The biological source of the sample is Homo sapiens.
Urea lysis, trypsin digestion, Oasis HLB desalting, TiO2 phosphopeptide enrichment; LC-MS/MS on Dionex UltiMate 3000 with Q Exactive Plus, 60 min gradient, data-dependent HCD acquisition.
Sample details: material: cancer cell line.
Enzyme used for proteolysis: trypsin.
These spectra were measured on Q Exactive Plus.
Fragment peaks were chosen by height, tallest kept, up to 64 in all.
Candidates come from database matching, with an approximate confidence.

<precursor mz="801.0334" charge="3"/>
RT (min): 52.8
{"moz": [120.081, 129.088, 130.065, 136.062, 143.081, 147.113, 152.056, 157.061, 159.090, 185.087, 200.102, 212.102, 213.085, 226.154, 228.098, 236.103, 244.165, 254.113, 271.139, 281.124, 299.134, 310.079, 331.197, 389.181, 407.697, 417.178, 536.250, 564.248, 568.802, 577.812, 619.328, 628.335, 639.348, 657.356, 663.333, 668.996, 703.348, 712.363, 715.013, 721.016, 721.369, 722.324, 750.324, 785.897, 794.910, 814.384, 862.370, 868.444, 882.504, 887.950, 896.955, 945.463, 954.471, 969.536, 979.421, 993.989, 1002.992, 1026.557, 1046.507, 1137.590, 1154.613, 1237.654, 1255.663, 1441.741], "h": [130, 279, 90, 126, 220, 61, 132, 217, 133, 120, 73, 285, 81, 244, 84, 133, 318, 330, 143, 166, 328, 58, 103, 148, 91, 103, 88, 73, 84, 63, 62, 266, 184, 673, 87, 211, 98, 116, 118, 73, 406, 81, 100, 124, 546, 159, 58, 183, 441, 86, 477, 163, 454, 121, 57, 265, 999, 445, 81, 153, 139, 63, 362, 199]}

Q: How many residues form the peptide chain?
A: Its length is 23 residues.

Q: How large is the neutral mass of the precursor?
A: Applying (m/z − 1.00728) × 3 yields 2400.078 Da.

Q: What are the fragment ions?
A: 147.113 -> y1 +K | 244.165 -> y2 +P | 331.197 -> y3 +S | 657.356 -> y7 | 882.504 -> y9 +PK | 969.536 -> y10 +S | 1026.557 -> y11 +G | 1154.613 -> y12 +Q | 577.812 -> y12(2+) | 1255.663 -> y13 +T | 628.335 -> y13(2+) | 1441.741 -> y14 +W | 721.369 -> y14(2+) | 794.910 -> y15(2+) +F | 868.444 -> y16(2+) +F | 896.955 -> y17(2+) +G | 954.471 -> y18(2+) +D | 1002.992 -> y19(2+) +P | 1046.507 -> y20(2+) +S | 143.081 -> b2 +AA | 310.079 -> b3 +S(+79.97) | 226.154 -> y2-H2O | 639.348 -> y7-H2O | 1137.590 -> y12-NH3 | 568.802 -> y12-H2O(2+) | 1237.654 -> y13-H2O | 619.328 -> y13-H2O(2+) | 712.363 -> y14-H2O(2+) | 785.897 -> y15-H2O(2+) | 887.950 -> y17-H2O(2+) | 945.463 -> y18-H2O(2+) | 993.989 -> y19-H2O(2+) | 212.102 -> b3-H3PO4 | 299.134 -> b4-H3PO4 | 862.370 -> b9-H3PO4 | 213.085 -> int. PD | 417.178 -> int. PDGF | 564.248 -> int. PDGFF | 750.324 -> int. PDGFFW | 120.081 -> imm(F) | 159.090 -> imm(W)

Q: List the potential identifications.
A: {"AAS(+79.97)SPDGFFWTQGSPKPGTASPK": "95%"}

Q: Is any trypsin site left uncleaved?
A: No missed cleavages.